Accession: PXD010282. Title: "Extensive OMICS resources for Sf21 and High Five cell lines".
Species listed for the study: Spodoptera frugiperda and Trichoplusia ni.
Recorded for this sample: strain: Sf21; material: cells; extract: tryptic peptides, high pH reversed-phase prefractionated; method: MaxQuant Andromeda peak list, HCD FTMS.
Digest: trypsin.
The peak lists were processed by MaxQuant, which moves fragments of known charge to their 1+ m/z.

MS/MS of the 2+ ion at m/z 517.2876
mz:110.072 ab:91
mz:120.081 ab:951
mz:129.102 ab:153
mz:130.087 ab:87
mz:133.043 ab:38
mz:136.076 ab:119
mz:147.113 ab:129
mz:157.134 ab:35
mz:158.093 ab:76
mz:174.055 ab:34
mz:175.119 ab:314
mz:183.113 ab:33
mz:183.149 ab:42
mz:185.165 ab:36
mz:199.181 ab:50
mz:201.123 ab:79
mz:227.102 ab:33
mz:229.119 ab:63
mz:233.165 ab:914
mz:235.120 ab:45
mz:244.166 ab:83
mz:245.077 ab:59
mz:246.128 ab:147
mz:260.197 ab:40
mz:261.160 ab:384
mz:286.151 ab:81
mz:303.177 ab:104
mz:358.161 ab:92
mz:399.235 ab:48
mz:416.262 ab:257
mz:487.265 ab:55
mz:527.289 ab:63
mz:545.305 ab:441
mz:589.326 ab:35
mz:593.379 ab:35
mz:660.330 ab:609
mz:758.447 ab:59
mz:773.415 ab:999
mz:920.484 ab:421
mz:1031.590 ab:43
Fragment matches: y1 +R (175.119) | y3 +GA (303.177) | y4 +L (416.262) | y5 +E (545.305) | y6 +D (660.330) | y7 +I (773.415) | y8 +F (920.484) | b2 +IF (261.160) | y1-NH3 (158.093) | y3-NH3 (286.151) | y4-NH3 (399.235) | y5-H2O (527.289) | a2 (233.165) | internal ID-CO (201.123) | internal ID (229.119) | internal DE (245.077) | internal IDE (358.161) | F immonium (120.081)
Match: IFIDELGAR
Posterior probability: 99%
Runners-up: nothing close
Modified residues: none
Chemical formula: C47H76N12O14
Calculated mass: 1032.5604 Da
Error: +0.2 ppm
Intensity explained: 81%
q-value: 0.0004
Neutral mass: 1032.561 Da
Order taken from the database: G7-A8